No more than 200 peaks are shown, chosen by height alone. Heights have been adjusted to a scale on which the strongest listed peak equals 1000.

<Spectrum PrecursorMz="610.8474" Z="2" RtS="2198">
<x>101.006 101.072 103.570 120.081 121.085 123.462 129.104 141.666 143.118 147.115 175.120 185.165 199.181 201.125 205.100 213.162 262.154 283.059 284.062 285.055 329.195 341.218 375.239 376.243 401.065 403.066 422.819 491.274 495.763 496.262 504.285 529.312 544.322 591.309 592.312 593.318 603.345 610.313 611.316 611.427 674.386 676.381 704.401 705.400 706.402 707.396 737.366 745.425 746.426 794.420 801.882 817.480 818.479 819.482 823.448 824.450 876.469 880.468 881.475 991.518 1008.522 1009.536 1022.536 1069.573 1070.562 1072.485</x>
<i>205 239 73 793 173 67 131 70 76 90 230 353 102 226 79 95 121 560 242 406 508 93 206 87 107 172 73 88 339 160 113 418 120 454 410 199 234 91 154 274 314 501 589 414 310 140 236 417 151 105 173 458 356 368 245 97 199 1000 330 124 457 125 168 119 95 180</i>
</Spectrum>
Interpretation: VLQGFFSIPGR
Confidence in the match: high, 99%
Close rivals: n/a
PTMs: none
Calculated mass: 1219.6713 Da
Precursor mass error: +7.3 ppm
Bond coverage: 7 of 10
Labelled peaks:
y1: 175.120
y3: 329.195
y5: 529.312
y6: 676.381
y7: 823.448
y8: 880.468
y9: 1008.522
b2: 213.162
b3: 341.218
y9-NH3: 991.518
y9-H2O 2+: 495.763
a2: 185.165
SI internal: 201.125
Imm-Q: 101.072
Imm-F: 120.081
Imm-F M+1: 121.085
y9-H2O 2+ M+1: 496.262
y7 M+1: 824.450
y8 M+1: 881.475

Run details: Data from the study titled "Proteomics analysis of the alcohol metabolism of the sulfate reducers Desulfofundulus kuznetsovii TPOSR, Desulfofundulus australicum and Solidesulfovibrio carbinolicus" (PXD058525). The sample: material: cells; genotype: wild type; treatment: electron donor: methanol; dose: 20 mM; medium: sulfate basal medium with cobalt and vitamin B12; time: mid-exponential phase. Proteolytic enzyme: trypsin. Instrument and fragmentation method: Orbitrap Exploris 480, HCD.